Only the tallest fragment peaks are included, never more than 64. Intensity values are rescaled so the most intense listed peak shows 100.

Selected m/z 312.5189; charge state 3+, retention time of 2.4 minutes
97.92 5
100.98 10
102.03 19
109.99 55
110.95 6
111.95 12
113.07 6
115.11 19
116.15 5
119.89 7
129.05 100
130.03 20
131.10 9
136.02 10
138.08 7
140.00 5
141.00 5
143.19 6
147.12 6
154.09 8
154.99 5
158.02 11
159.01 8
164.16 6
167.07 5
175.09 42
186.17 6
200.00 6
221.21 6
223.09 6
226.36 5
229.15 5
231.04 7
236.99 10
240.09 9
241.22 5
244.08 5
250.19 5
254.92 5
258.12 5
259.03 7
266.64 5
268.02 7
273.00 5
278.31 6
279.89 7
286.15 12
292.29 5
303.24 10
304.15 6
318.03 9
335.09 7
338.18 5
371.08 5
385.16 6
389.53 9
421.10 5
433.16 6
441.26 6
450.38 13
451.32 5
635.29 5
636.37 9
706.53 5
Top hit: TGAAGKFKR 0.99
PTMs: none | Chemical formula: C41H70N14O11 | Theoretical neutral mass: 934.5348 Da | Precursor mass error: +0.0 ppm | Share of listed intensity explained: 19% | Bonds covered: 6 of 8 | Organism: Homo sapiens | Neutral mass: 934.535 Da
Ion assignments:
158.02,y1-NH3
175.09,y1
286.15,y2-NH3
303.24,y2
318.03,y5²⁺
389.53,y7²⁺
450.38,y3
451.32,y3 iso1
635.29,y5
706.53,y6

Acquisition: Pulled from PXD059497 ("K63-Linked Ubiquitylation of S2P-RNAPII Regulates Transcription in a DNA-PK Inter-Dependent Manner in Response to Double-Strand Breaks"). The sample under study is from Homo sapiens. Recorded for this sample: strain: U2OS; material: cell lysate immunoprecipitate; treatment: untreated control; antibody: control IgG; extract: immunoprecipitation, on-bead digestion. Cleaved with trypsin. Acquired on Orbitrap Fusion Lumos with HCD. Expect fragment mass errors of up to 0.5 m/z.